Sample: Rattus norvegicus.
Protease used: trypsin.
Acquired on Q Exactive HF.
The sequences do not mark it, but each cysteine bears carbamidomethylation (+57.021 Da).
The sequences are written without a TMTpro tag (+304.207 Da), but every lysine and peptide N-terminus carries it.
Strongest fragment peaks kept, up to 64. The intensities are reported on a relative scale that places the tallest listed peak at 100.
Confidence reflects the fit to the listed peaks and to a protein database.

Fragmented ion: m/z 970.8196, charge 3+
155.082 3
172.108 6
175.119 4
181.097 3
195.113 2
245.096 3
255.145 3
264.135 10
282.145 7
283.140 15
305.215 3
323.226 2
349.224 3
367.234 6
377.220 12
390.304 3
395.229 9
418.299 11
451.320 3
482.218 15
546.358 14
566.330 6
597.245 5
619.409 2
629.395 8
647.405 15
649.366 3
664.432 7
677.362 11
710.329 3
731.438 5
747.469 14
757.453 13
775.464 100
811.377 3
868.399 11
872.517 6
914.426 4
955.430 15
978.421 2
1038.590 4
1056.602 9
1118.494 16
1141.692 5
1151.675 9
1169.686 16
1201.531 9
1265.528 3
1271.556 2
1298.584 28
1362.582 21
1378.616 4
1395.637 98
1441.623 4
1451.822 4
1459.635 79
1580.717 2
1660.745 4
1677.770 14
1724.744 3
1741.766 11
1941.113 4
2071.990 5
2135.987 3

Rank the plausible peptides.
#1 LQTQPPSLPGQPPM(ox)YSGTIDCFR	0.99

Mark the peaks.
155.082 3 int PG
172.108 6 unknown
175.119 4 y1
181.097 3 unknown
195.113 2 int PP
245.096 3 int PM(ox)
255.145 3 unknown
264.135 10 int PPS-H2O
282.145 7 int PPS
283.140 15 int PGQ
305.215 3 intact tag
323.226 2 unknown
349.224 3 unknown
367.234 6 unknown
377.220 12 unknown
390.304 3 a1
395.229 9 int PPSL
418.299 11 b1
451.320 3 unknown
482.218 15 y3
546.358 14 b2
566.330 6 unknown
597.245 5 y4
619.409 2 a3
629.395 8 b3-H2O
647.405 15 b3
649.366 3 unknown
664.432 7 unknown
677.362 11 unknown
710.329 3 y5
731.438 5 unknown
747.469 14 a4
757.453 13 b4-H2O
775.464 100 b4
811.377 3 y6
868.399 11 y7
872.517 6 b5
914.426 4 unknown
955.430 15 y8
978.421 2 unknown
1038.590 4 b7-H2O
1056.602 9 b7
1118.494 16 y9
1141.692 5 a8
1151.675 9 b8-H2O
1169.686 16 b8
1201.531 9 y10-CH4SO
1265.528 3 y10
1271.556 2 unknown
1298.584 28 y11-CH4SO
1362.582 21 y11
1378.616 4 unknown
1395.637 98 y12-CH4SO
1441.623 4 y12-H2O
1451.822 4 b11
1459.635 79 y12
1580.717 2 y14-CH4SO
1660.745 4 unknown
1677.770 14 y15-CH4SO
1724.744 3 y15-NH3
1741.766 11 y15
1941.113 4 unknown
2071.990 5 y19-CH4SO
2135.987 3 y19

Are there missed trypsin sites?
No missed cleavages.

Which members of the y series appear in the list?
y1, y3, y4, y5, y6, y7, y8, y9, y10, y11, y12, y15 and y19.

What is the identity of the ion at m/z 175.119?
Peak at m/z 175.119, assigned y1: the last residue (R), charge 1+.